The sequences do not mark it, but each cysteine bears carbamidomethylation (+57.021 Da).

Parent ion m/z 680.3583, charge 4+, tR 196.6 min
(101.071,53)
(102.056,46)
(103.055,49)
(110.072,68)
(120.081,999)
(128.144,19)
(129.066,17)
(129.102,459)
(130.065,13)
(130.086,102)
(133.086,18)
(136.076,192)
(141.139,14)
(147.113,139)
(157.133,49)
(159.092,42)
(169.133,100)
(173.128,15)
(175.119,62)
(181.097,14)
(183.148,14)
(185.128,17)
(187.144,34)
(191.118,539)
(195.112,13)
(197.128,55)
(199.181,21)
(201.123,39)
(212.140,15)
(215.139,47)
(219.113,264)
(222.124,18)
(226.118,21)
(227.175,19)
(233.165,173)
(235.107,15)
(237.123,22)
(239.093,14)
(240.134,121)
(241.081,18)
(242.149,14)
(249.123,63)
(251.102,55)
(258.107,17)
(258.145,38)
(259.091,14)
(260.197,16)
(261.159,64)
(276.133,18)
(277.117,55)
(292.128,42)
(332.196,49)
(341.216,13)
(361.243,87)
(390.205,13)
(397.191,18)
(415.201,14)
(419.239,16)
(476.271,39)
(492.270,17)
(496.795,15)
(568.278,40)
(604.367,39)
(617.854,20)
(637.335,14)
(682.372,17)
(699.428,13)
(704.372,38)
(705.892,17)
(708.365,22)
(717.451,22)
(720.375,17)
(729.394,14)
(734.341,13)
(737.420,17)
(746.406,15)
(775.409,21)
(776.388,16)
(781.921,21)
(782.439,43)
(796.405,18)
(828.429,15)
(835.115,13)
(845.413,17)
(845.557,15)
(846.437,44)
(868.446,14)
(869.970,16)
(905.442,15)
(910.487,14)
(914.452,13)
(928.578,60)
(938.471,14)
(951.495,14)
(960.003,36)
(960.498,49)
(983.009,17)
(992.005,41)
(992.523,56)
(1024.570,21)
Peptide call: AFLFEKYQEAQEEIM[Oxidation]KLKDTLK
ID confidence: very high, 99%
Mods: oxidation on M15 | Precursor error: +2.0 ppm | Explained intensity: 77% | Organism: Homo sapiens | Neutral mass: 2717.404 Da
Annotated peaks: {"Imm-Q": 101.071, "Imm-E": 102.056, "Imm-F": 120.081, "y1-18": 129.102, "y1-17": 130.086, "Imm-Y": 136.076, "y1": 147.113, "int. TL-28": 187.144, "a2": 191.118, "int. TL-18": 197.128, "int. TL": 215.139, "b2": 219.113, "int. FL-28": 233.165, "int. EK-18": 240.134, "int. EE-18": 241.081, "int. FE-28": 249.123, "int. QE": 258.107, "int. EK": 258.145, "int. EE": 259.091, "y2": 260.197, "int. FL": 261.159, "int. FE": 277.117, "int. YQ": 292.128, "b3": 332.196, "y3": 361.243, "int. LFE": 390.205, "y4": 476.271, "y8^2": 496.795, "int. FEKY": 568.278, "y5": 604.367, "y10^2": 617.854, "y11^2": 682.372, "y6-18": 699.428, "y17^3": 704.372, "y6": 717.451, "b12-17^2": 734.341, "y12^2": 746.406, "y13^2": 781.921, "y19^3": 796.405, "y7": 845.557, "y14^2": 846.437, "y15^2": 910.487, "y8-64": 928.578, "y16-64^2": 960.003, "y16-64^2 iso1": 960.498, "y16-18^2": 983.009, "y16^2": 992.005}

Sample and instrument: Biological source: Homo sapiens. Recorded for this sample: material: primary fibroblasts; treatment: interleukin 1-beta; extract: cytoplasmic fraction; method: Q Exactive, data-dependent, label-free. Protease used: trypsin. Fragmentation technique: HCD.